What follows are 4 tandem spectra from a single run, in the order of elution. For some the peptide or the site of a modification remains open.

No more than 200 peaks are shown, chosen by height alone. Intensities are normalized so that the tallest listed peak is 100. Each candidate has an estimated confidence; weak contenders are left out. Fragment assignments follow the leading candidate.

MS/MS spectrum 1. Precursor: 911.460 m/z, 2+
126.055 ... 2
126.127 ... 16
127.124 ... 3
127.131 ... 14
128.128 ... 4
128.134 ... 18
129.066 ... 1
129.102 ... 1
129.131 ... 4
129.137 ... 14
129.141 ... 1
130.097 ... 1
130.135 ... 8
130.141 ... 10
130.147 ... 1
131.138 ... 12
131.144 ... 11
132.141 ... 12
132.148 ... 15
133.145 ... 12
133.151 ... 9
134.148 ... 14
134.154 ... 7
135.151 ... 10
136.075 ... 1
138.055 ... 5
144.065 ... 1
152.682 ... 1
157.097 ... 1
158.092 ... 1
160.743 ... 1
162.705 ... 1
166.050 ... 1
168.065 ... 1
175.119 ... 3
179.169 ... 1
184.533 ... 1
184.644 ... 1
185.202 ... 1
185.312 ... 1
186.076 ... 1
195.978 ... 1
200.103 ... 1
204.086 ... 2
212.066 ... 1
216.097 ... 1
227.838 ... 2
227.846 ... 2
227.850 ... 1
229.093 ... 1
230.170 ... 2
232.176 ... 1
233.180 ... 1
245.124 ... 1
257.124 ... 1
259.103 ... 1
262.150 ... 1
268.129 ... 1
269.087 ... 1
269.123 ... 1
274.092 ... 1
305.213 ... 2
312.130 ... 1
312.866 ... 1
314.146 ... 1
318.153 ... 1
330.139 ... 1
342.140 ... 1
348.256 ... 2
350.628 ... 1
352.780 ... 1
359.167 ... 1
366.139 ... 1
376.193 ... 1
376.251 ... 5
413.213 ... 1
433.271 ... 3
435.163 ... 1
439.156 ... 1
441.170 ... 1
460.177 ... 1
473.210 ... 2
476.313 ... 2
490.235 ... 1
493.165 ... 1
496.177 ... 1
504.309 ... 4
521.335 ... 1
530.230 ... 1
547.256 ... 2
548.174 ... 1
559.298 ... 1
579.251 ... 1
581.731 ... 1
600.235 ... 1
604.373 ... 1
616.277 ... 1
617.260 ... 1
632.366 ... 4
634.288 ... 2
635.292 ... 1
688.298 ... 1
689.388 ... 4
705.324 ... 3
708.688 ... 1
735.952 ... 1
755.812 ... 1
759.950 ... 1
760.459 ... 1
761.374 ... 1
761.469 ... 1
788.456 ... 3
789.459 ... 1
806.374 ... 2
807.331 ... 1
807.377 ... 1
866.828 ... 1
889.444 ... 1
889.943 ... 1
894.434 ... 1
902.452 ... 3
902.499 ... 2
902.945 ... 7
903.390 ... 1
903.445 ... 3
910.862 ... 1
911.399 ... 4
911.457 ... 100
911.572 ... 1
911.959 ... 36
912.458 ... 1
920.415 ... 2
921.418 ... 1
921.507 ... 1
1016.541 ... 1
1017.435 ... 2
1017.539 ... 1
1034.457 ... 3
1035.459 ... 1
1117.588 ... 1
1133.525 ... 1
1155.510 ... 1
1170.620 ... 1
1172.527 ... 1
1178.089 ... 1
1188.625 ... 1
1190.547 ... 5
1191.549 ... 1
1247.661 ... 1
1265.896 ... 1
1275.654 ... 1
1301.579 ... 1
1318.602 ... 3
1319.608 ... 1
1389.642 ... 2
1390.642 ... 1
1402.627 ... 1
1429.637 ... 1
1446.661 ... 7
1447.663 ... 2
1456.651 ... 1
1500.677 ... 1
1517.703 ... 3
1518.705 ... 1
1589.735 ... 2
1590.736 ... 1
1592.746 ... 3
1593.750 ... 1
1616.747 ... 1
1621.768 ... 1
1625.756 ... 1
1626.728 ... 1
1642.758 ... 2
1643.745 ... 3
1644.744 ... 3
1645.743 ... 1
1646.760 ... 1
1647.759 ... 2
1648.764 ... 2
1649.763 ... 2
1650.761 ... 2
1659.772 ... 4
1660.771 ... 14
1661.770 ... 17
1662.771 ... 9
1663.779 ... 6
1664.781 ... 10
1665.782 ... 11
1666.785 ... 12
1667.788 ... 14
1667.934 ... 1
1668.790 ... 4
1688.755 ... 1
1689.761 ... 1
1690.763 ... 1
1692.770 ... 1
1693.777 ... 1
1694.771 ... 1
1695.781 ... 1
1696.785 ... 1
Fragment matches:
175.119  y1
262.150  y2
376.193  y3
490.235  y4
547.256  y5
634.288  y6
705.324  y7
806.374  y8
920.415  y9
1034.457  y10
1133.525  y11
1190.547  y12
1318.602  y13
1389.642  y14
1446.661  y15
376.251  b1
433.271  b2
504.309  b3
632.366  b4
689.388  b5
788.456  b6
902.499  b7
1016.541  b8
1117.588  b9
1188.625  b10
1275.654  b11
158.092  y1-NH3
245.124  y2-NH3
359.167  y3-NH3
473.210  y4-NH3
530.230  y5-NH3
616.277  y6-H2O
617.260  y6-NH3
688.298  y7-NH3
903.390  y9-NH3
1017.435  y10-NH3
1172.527  y12-H2O
1301.579  y13-NH3
1429.637  y15-NH3
1170.620  b10-H2O
348.256  a1
476.313  a3
604.373  a4
760.459  a6
1247.661  a11
902.452  parent-H2O^2+
902.945  parent-NH3^2+
911.457  parent^2+
216.097  int(ASG)
257.124  int(GAQ)
259.103  int(SGN)
312.130  int(NNT-H2O)
314.146  int(GAQG)
330.139  int(NNT)
305.213  intact tag
126.127  tag reporter
127.124  tag reporter
127.131  tag reporter
128.128  tag reporter
128.134  tag reporter
129.131  tag reporter
129.137  tag reporter
129.141  tag reporter
130.135  tag reporter
130.141  tag reporter
130.147  tag reporter
131.138  tag reporter
131.144  tag reporter
132.141  tag reporter
132.148  tag reporter
133.145  tag reporter
133.151  tag reporter
134.148  tag reporter
134.154  tag reporter
135.151  tag reporter
635.292  y6 M+1
761.469  a6 M+1
789.459  b6 M+1
807.377  y8 M+1
903.445  parent-NH3^2+ M+1
911.959  parent^2+ M+1
912.458  parent^2+ M+2
921.418  y9 M+1
1017.539  b8 M+1
1035.459  y10 M+1
1191.549  y12 M+1
1319.608  y13 M+1
1390.642  y14 M+1
1447.663  y15 M+1
Ranked matches:
- (tmtpro)-AGAQGVNNTASGNNSR: high, 99%
Calculated mass: 1820.9050 Da; Bond coverage: 15 of 15; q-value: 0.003; From protein: ATP-dependent RNA helicase DDX42 (DDX42, Q86XP3); Measured neutral mass: 1820.905 Da; Residues whose order the peaks leave open: none

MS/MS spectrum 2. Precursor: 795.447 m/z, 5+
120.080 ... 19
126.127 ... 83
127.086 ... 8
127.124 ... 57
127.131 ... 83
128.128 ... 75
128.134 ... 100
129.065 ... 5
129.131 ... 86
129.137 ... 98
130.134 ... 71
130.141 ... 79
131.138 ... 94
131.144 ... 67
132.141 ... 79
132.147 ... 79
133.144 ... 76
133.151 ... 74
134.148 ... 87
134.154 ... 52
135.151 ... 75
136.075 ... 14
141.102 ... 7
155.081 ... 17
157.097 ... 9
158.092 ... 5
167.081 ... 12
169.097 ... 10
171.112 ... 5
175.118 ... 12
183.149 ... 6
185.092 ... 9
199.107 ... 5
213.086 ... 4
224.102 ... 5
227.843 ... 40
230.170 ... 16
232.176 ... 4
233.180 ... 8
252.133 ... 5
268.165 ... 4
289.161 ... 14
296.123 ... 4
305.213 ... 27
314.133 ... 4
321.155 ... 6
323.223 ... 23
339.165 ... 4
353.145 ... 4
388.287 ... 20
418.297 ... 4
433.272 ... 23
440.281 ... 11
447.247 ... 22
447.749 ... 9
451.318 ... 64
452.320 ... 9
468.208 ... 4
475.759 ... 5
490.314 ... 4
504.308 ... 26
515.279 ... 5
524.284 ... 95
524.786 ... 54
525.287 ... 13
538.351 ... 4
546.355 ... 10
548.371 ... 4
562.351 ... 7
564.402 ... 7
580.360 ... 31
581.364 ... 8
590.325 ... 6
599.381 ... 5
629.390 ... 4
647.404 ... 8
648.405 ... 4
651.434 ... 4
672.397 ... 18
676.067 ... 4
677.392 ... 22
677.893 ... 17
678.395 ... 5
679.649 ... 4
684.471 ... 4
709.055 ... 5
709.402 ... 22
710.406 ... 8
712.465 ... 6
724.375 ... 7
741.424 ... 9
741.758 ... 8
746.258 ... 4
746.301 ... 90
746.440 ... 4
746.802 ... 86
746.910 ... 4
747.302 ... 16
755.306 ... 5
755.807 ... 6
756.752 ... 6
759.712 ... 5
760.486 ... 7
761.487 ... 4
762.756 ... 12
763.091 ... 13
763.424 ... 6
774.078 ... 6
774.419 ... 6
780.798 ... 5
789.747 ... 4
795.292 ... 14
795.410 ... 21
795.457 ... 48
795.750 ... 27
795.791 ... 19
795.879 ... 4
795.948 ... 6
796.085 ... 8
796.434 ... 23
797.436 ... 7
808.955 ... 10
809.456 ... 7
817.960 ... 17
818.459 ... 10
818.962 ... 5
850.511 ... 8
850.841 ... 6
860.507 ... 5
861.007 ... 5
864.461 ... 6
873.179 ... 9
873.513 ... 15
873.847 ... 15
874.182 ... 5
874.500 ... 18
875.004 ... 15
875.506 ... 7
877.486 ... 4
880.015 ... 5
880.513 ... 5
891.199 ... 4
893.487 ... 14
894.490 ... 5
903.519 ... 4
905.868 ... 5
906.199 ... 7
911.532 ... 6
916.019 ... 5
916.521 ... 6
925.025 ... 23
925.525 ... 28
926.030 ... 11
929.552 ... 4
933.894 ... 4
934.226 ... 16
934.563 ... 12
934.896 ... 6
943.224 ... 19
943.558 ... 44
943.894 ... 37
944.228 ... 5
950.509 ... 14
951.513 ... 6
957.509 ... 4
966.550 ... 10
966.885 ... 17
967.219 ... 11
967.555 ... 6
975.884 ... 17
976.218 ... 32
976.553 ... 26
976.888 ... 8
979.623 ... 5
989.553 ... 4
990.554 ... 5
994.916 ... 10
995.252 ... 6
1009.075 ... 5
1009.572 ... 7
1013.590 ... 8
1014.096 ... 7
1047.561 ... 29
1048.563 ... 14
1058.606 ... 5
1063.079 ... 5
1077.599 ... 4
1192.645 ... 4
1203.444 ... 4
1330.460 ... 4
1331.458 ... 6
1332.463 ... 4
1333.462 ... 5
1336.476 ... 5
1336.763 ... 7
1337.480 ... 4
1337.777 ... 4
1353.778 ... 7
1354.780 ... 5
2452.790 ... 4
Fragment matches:
451.318  y1
580.360  y2
709.402  y3
893.487  y5
447.247  y5^2+
950.509  y6
475.759  y6^2+
1047.561  y7
524.284  y7^2+
433.272  b1
504.308  b2
672.397  b4
1353.778  b10
677.392  b10^2+
817.960  b13^2+
874.500  b14^2+
925.025  b15^2+
1009.075  b17^2+
1058.606  b18^2+
975.884  b22^3+
562.351  y2-H2O
515.279  y7-H2O^2+
880.015  y11-H3PO4^2+
929.552  y12-H3PO4^2+
1013.590  y14-H3PO4^2+
808.955  b13-H2O^2+
916.019  b15-H2O^2+
127.086  int(PG-CO)
141.102  int(AP-CO)
155.081  int(PG)
157.097  int(PS-CO)
167.081  int(PS-H2O)
169.097  int(AP)
171.112  int(AV)
185.092  int(PS)
199.107  int(PT)
213.086  int(DP)
252.133  int(PGP)
268.165  int(PAV)
296.123  int(PSE-H2O)
314.133  int(PSE)
339.165  int(PGPS)
468.208  int(PGPSE)
305.213  intact tag
126.127  tag reporter
127.124  tag reporter
127.131  tag reporter
128.128  tag reporter
128.134  tag reporter
129.131  tag reporter
129.137  tag reporter
130.134  tag reporter
130.141  tag reporter
131.138  tag reporter
131.144  tag reporter
132.141  tag reporter
132.147  tag reporter
133.144  tag reporter
133.151  tag reporter
134.148  tag reporter
134.154  tag reporter
135.151  tag reporter
447.749  y5^2+ M+1
452.320  y1 M+1
524.786  y7^2+ M+1
525.287  y7^2+ M+2
581.364  y2 M+1
677.893  b10^2+ M+1
678.395  b10^2+ M+2
710.406  y3 M+1
809.456  b13-H2O^2+ M+1
818.459  b13^2+ M+1
818.962  b13^2+ M+2
875.004  b14^2+ M+1
875.506  b14^2+ M+2
880.513  y11-H3PO4^2+ M+1
894.490  y5 M+1
916.521  b15-H2O^2+ M+1
925.525  b15^2+ M+1
926.030  b15^2+ M+2
951.513  y6 M+1
976.218  b22^3+ M+1
976.553  b22^3+ M+2
976.888  b22^3+ M+3
1009.572  b17^2+ M+1
1014.096  y14-H3PO4^2+ M+1
1048.563  y7 M+1
1354.780  b10 M+1
Ranked matches:
- (tmtpro)-QAPAPTVIRDPPSITPAVK(tmtpro)S(ph)PLPGPSEEK(tmtpro) via the M+1 peak: high, 98%
Calculated mass: 3971.1955 Da; Bond coverage: 15 of 28; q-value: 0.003; From protein: Chromatin assembly factor 1 subunit B (CHAF1B, Q13112); Measured neutral mass: 3972.199 Da (M+1 peak); Residues whose order the peaks leave open: P3-A4, P5-D10, P11-S13, P16-A17, K19-L22, P25-S26

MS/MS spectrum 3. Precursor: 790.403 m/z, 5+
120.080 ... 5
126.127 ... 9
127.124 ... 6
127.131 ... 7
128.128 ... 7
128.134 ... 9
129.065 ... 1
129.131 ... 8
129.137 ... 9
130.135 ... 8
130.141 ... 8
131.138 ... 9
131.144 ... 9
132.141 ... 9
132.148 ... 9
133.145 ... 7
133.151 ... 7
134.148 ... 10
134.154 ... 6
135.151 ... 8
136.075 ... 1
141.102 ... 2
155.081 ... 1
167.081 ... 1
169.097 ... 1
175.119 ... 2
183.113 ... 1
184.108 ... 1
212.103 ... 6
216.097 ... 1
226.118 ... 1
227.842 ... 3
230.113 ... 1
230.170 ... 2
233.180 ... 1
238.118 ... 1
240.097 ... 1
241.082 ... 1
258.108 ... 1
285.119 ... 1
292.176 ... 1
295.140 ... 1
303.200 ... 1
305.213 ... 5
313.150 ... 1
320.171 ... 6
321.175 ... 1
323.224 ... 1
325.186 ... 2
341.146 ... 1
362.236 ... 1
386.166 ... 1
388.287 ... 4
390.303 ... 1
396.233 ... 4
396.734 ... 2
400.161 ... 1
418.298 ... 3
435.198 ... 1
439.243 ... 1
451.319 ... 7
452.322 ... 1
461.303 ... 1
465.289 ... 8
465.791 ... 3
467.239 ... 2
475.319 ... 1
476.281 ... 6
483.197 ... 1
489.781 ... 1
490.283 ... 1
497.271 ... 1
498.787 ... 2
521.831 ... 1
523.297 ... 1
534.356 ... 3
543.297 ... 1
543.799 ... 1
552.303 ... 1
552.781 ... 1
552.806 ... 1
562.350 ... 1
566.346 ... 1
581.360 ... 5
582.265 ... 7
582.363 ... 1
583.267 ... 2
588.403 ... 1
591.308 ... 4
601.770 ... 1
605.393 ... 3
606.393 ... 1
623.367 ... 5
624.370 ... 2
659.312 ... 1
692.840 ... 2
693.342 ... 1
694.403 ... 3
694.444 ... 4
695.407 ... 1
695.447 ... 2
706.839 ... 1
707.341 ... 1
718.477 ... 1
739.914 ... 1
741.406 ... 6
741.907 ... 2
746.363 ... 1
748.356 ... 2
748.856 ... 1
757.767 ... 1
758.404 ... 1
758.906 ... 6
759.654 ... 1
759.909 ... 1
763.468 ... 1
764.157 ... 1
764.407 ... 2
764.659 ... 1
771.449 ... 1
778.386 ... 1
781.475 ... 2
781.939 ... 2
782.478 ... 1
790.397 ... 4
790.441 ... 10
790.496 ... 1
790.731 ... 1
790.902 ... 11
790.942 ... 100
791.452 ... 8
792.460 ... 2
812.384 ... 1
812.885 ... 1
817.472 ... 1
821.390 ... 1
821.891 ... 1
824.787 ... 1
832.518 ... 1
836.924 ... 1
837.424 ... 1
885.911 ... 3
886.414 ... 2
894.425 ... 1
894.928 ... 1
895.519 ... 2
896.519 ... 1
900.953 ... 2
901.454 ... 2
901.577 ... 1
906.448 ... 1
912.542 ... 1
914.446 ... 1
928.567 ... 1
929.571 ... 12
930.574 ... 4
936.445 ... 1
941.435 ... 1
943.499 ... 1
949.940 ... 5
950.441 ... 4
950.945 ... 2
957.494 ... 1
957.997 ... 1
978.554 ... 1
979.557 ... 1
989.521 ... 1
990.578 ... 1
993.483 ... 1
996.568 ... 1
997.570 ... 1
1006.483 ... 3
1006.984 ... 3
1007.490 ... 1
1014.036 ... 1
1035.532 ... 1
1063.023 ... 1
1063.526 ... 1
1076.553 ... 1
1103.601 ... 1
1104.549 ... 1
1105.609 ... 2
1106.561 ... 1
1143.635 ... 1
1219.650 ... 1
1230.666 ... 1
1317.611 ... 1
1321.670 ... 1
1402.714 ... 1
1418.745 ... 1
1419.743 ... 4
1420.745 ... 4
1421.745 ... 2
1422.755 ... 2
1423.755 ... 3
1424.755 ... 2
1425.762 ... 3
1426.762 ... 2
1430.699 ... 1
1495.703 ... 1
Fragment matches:
451.319  y1
566.346  y2
623.367  y3
694.403  y4
396.233  y5^2+
1103.601  y9
552.303  y9^2+
706.839  y12^2+
821.390  y15^2+
906.448  y23^3+
418.298  b1
581.360  b2
694.444  b3
781.475  b4
895.519  b5
996.568  b6
1143.635  b7
1230.666  b8
989.521  y8-NH3
543.297  y9-H2O^2+
1495.703  y13-H2O
748.356  y13-H2O^2+
812.384  y15-H2O^2+
763.468  b4-H2O
978.554  b6-H2O
390.303  a1
212.103  int(PGG)
216.097  int(SAG)
226.118  int(PAG)
230.113  int(AGT)
240.097  int(AEG-H2O)
258.108  int(AEG)
313.150  int(PGGT)
341.146  int(PAGD)
817.472  int(PSK(tmtpro)AE)
120.080  imm F
136.075  imm Y
305.213  intact tag
126.127  tag reporter
127.124  tag reporter
127.131  tag reporter
128.128  tag reporter
128.134  tag reporter
129.131  tag reporter
129.137  tag reporter
130.135  tag reporter
130.141  tag reporter
131.138  tag reporter
131.144  tag reporter
132.141  tag reporter
132.148  tag reporter
133.145  tag reporter
133.151  tag reporter
134.148  tag reporter
134.154  tag reporter
135.151  tag reporter
396.734  y5^2+ M+1
452.322  y1 M+1
543.799  y9-H2O^2+ M+1
552.806  y9^2+ M+1
582.363  b2 M+1
624.370  y3 M+1
695.407  y4 M+1
695.447  b3 M+1
707.341  y12^2+ M+1
748.856  y13-H2O^2+ M+1
782.478  b4 M+1
812.885  y15-H2O^2+ M+1
821.891  y15^2+ M+1
896.519  b5 M+1
979.557  b6-H2O M+1
997.570  b6 M+1
Ranked matches:
- (tmtpro)-IYISNTFSPSK(tmtpro)AEGDSAGTAGT(ph)PGGTPAGDK(tmtpro) via the M+1 peak: very low, 35%
- (tmtpro)-IYISNTFSPS(ph)K(tmtpro)AEGDSAGTAGTPGGTPAGDK(tmtpro) via the M+1 peak: very low, 20%
- (tmtpro)-IYISNTFS(ph)PSK(tmtpro)AEGDSAGTAGTPGGTPAGDK(tmtpro) via the M+1 peak: very low, 20%
- (tmtpro)-IYISNTFSPSK(tmtpro)AEGDS(ph)AGTAGTPGGTPAGDK(tmtpro) via the M+1 peak: very low, 15%
The doubt is over which residue is modified.
From protein: SWI/SNF-related matrix-associated actin-dependent regulator of chromatin subfamily D member 2 (SMARCD2, Q92925); Measured neutral mass: 3946.979 Da (M+1 peak)

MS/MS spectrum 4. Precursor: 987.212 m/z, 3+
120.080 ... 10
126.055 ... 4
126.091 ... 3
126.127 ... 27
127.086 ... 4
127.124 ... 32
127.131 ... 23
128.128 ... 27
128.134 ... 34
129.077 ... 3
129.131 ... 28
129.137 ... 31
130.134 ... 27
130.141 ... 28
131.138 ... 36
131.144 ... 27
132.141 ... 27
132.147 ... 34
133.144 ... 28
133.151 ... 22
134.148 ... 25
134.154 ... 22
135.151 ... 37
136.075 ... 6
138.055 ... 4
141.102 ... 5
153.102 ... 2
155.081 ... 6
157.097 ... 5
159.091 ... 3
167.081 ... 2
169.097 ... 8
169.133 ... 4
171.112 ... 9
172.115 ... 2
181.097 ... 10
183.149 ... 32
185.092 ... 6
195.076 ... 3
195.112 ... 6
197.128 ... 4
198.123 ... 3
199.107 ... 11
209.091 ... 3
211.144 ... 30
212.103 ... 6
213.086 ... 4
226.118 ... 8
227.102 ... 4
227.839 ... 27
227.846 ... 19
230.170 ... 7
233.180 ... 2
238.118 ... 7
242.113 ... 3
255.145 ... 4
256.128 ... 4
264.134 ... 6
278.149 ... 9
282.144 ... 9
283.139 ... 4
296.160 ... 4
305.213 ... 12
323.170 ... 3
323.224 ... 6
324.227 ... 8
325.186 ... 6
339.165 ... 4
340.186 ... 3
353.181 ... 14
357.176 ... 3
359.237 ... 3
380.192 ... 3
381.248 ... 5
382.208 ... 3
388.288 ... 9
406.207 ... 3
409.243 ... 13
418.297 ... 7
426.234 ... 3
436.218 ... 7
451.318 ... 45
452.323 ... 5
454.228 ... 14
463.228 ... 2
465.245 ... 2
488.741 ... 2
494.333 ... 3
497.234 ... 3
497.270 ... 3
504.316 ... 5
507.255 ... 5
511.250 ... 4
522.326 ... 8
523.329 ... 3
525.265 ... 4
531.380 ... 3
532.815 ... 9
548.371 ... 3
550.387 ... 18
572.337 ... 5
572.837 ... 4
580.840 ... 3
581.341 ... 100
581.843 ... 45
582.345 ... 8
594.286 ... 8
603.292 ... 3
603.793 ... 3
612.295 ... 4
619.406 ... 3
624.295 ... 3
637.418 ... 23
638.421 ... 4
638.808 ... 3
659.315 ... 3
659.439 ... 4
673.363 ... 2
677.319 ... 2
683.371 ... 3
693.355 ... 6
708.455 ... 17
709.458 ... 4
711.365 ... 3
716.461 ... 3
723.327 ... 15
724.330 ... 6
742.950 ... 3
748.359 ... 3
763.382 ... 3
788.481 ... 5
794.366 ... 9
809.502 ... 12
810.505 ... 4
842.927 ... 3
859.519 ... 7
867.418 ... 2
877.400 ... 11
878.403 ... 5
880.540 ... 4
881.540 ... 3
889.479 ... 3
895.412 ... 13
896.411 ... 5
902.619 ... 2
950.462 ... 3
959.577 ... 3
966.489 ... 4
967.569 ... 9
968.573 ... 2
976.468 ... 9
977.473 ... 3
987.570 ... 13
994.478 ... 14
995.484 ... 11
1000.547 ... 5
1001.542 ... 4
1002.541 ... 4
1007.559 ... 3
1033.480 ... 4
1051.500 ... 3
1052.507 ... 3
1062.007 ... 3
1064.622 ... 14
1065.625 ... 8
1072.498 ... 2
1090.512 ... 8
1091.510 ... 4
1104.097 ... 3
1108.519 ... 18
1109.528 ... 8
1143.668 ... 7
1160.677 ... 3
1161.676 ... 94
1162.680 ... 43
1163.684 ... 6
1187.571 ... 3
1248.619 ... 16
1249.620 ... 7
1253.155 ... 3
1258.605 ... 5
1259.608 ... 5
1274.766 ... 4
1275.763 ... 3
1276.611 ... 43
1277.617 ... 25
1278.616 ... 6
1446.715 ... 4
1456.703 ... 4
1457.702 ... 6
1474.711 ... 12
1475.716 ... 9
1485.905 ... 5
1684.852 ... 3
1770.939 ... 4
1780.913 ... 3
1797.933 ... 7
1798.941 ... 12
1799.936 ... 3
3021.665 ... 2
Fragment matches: no assignments
Ranked matches: no confident match
Measured neutral mass: 2958.614 Da

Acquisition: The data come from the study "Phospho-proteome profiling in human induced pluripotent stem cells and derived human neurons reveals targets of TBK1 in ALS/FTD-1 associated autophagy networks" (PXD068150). Source species: Homo sapiens. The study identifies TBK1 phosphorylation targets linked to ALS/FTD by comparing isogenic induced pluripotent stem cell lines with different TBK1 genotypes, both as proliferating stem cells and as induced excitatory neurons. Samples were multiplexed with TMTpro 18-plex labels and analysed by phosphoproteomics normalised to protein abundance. Sample conditions: method: TMTpro 18-plex, Orbitrap HCD MS2. Digestion was done with trypsin. Fragmentation by HCD.